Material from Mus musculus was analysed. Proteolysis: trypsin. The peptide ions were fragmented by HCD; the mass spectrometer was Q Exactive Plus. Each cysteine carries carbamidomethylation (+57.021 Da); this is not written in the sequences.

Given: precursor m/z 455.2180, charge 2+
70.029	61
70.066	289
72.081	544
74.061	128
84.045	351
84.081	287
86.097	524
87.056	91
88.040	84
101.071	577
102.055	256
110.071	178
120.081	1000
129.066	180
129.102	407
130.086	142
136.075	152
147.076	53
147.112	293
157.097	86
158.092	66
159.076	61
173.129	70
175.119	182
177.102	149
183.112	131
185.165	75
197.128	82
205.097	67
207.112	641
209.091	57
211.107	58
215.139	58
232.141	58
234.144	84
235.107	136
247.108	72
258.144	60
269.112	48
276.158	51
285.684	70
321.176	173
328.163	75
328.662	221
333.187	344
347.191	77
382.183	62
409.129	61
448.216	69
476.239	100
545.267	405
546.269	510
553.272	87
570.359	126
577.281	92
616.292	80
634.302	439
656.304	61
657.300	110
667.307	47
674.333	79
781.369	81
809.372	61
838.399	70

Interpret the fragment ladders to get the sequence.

The precursor ion (m/z 455.2180, charge 2+) has a neutral mass of 908.421 Da.

y ions in order from the C-terminus, measured from water plus a proton (19.018):
y1 147.112: +128.094 = K
y2 276.158: +129.046 = E
y3 347.191: +71.033 = A
y5 577.281: +230.090 = possibly E + T, or M + V
y6 634.302: +57.021 = G
y7 781.369: +147.067 = F
y8 838.399: +57.030 = G
Remaining mass between the last y ion and MH+: 71.03 = A

These steps get as far as AGFG[230.090 Da]AEK, leaving the gaps open.

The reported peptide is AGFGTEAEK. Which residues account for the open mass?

The gap of 230.090 is TE, calculated 230.090.
The whole peptide comes to 908.424 Da, against 908.421 measured.

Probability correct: 0.99
Fragment ions:
120.081 immonium F
101.071 a2
634.302 y6
129.102 y1-H2O
84.045 immonium E-H2O
147.112 y1
84.081 immonium K-NH3
102.055 immonium E
129.066 b2
130.086 y1-NH3
74.061 immonium T
577.281 y5
781.369 y7
616.292 y6-H2O
347.191 y3
838.399 y8
382.183 y7-H2O^2+
258.144 y2-H2O
276.158 y2